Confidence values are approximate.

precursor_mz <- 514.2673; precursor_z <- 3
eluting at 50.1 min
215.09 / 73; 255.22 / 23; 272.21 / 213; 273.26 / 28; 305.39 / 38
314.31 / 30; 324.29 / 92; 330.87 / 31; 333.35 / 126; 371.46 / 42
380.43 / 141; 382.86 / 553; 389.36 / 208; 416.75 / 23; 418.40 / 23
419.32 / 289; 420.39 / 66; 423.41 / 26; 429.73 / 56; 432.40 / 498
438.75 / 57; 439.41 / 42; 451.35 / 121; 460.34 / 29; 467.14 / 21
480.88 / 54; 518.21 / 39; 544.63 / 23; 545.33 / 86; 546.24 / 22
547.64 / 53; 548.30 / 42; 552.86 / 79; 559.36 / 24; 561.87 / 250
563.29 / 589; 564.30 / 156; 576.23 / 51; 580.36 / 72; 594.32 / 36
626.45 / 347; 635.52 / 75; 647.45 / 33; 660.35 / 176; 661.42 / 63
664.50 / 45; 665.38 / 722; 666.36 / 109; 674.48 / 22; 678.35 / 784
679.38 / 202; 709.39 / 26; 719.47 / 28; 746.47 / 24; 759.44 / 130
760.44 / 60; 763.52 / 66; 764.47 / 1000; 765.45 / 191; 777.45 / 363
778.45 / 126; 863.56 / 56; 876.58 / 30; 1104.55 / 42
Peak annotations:
y_2-NH3	255.22
y_2	272.21
b_4²⁺	333.35
y_7-H2O²⁺	380.43
b_5²⁺	382.86
y_7²⁺	389.36
y_3	419.32
y_3 iso1	420.39
b_6²⁺	432.40
y_8²⁺	438.75
y_5-H2O	545.33
y_5-H2O iso1	546.24
b_9-H2O²⁺	552.86
b_9²⁺	561.87
y_5	563.29
y_5 iso1	564.30
b_3	594.32
b_10-H2O²⁺	626.45
b_10²⁺	635.52
b_4-H2O	647.45
y_6-H2O	660.35
y_6-H2O iso1	661.42
b_4	665.38
b_4 iso1	666.36
y_6	678.35
y_6 iso1	679.38
b_5-H2O	746.47
y_7-H2O	759.44
b_5	764.47
b_5 iso1	765.45
y_7	777.45
y_7 iso1	778.45
b_6	863.56
y_8	876.58
b_9-H2O	1104.55
Suggested sequence: [iTRAQ8plex]-SDSAVVDGSFPR (confident)
Molecular formula: C59[13C]7H105N18[15N]O23; Calculated monoisotopic mass: 1539.7836 Da; Precursor error: -2.3 ppm; Share of listed intensity explained: 86%; Bond coverage: 7 of 11; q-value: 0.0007; Protein match: NHL repeat containing 2 (Nhlrc2, A0ABK0M4I3); Measured neutral mass: 1539.780 Da; Stretches of unproven order: S1-S3, G8-S9, P11-R12

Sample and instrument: The origin of the sample is Rattus rattus. For digestion, trypsin was used. The spectra come from LTQ Orbitrap Velos, and fragmentation was by CID. Fragment tolerance: 0.5 m/z.